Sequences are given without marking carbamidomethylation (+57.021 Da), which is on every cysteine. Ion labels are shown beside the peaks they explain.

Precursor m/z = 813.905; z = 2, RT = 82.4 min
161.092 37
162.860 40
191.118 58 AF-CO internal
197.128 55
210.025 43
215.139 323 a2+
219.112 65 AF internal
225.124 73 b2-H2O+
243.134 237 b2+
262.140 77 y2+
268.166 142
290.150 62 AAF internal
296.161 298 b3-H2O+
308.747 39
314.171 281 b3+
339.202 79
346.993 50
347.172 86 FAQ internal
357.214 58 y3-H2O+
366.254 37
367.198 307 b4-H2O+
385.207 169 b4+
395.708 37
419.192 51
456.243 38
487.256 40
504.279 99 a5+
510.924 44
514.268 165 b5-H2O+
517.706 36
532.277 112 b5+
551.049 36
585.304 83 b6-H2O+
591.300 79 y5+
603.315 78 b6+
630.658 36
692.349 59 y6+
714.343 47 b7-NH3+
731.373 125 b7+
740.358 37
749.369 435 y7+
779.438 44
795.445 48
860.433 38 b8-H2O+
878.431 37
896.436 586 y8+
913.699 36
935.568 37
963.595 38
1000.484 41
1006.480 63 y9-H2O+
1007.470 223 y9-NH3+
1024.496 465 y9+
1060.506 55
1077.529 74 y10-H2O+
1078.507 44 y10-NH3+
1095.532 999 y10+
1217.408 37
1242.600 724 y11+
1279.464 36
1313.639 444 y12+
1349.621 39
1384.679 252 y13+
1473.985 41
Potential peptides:
1. ELAAFAQFGTSELDK (secure, 99%)
Modifications: none | Formula: C73H111N17O25 | Matched intensity: 84% | Precursor neutral mass: 1625.795 Da

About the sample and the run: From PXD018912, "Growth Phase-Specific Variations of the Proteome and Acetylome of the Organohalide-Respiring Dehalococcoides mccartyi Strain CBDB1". The sample was sourced from Dehalococcoides mccartyi CBDB1. Recorded for this sample: strain: CBDB1; material: cells; medium: carbonate-buffered synthetic medium with acetate, hydrogen and 1,2,3-trichlorobenzene. Proteolysis was carried out with trypsin.